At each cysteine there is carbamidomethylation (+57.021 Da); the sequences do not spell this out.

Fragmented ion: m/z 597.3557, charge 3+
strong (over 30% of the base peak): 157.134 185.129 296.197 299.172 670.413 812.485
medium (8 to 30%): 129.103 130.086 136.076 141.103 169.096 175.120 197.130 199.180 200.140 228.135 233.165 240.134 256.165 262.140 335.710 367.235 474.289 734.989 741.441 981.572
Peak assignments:
mz,ion
262.140,y2
474.289,y4
670.413,y6
335.710,y6^2
741.441,y7
812.485,y8
185.129,b2
256.165,b3
129.103,y1-18
130.086,y1-17
157.134,a2
141.103,internal PA-28
169.096,internal PA
197.130,internal PV
200.140,internal IN-28
228.135,internal IN
240.134,internal PAA
296.197,internal PVV
299.172,internal AIN
367.235,internal APVV
Peptide candidates:
- ALAINLVDPAAAPVVIDK (0.90)
Modified residues: none; Calculated monoisotopic mass: 1789.0349 Da; Precursor error: +5.8 ppm; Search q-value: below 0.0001; Observed mass: 1789.045 Da

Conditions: Proteins were digested with trypsin. The fragmentation method was HCD, and the measurements were made on Q Exactive HF.